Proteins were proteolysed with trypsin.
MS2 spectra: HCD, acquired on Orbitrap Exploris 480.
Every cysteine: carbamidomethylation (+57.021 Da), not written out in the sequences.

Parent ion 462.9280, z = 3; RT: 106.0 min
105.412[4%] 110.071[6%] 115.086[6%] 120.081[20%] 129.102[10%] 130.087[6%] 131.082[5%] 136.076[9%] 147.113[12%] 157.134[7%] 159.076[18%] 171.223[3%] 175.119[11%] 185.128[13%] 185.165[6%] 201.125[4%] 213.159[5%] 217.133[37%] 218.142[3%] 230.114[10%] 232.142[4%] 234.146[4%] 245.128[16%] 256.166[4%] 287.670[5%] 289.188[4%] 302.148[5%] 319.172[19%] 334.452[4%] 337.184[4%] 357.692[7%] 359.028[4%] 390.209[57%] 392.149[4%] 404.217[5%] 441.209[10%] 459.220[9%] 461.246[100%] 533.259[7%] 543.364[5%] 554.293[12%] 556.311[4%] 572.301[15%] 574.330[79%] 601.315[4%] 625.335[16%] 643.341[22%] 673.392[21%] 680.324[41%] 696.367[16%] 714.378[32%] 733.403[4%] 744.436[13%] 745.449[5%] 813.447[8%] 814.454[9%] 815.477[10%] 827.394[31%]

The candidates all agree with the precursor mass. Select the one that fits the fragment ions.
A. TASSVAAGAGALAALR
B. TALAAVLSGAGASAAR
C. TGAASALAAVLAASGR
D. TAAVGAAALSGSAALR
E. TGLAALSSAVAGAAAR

Option: C; peptide: TGAASALAAVLAASGR. b and y ions that find a matching peak: 2 for A, 1 for B, 17 for C, 4 for D and 2 for E.

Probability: 99%
Fragment ions: 131.082 [a2] | 157.134 [int(AL-CO)] | 159.076 [b2] | 175.119 [y1] | 185.128 [int(AL)] | 185.165 [int(VL-CO)] | 213.159 [int(VL)] | 230.114 [b3] | 232.142 [y2] | 256.166 [int(ALA)] | 287.670 [y6^2] | 302.148 [y3-NH3] | 319.172 [y3] | 390.209 [y4] | 441.209 [b6-H2O] | 459.220 [b6] | 461.246 [y5] | 554.293 [b7-H2O] | 572.301 [b7] | 574.330 [y6] | 625.335 [b8-H2O] | 643.341 [b8] | 673.392 [y7] | 696.367 [b9-H2O] | 714.378 [b9] | 744.436 [y8] | 813.447 [b10] | 815.477 [y9]